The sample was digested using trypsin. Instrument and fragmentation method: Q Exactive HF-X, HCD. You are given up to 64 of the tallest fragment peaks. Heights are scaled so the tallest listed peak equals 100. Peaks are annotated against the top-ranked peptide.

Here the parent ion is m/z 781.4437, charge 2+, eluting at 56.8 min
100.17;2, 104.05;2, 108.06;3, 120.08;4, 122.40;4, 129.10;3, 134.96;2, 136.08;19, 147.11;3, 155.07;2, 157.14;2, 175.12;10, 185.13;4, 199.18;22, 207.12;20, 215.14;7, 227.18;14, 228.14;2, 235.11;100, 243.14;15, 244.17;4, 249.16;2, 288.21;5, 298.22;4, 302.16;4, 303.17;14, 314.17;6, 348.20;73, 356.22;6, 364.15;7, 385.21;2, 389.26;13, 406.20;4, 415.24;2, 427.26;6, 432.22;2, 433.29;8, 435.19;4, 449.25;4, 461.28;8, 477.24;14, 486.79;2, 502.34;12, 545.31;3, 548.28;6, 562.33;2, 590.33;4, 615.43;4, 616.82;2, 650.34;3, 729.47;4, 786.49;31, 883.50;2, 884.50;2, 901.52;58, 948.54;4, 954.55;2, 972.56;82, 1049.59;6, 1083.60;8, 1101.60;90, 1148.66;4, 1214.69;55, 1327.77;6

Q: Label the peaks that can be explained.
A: Imm-Y at 136.08, int AI-CO at 157.14, y1 at 175.12, int AI at 185.13, int II-CO at 199.18, a2 at 207.12, int LT at 215.14, int II at 227.18, int NI at 228.14, b2 at 235.11, int IE at 243.14, y2 at 288.21, int AII at 298.22, int IEA at 314.17, b3 at 348.20, int IIE at 356.22, y3 at 389.26, int AIIE at 427.26, a4 at 433.29, b4 at 461.28, y9^2 at 486.79, y4 at 502.34, a5 at 562.33, b5 at 590.33, y5 at 615.43, y6 at 729.47, y7 at 786.49, y8-NH3 at 884.50, y8 at 901.52, y9-H2O at 954.55, y9 at 972.56, y10-H2O at 1083.60, y10 at 1101.60, y11 at 1214.69, y12 at 1327.77

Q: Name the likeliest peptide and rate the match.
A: YAIIEAN(+0.98)GNILTLR
Assignment confidence: firm

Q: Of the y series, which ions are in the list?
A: y1, y2, y3, y4, y5, y6, y7, y8, y9, y10, y11 and y12.

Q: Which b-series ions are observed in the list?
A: b2, b3, b4 and b5.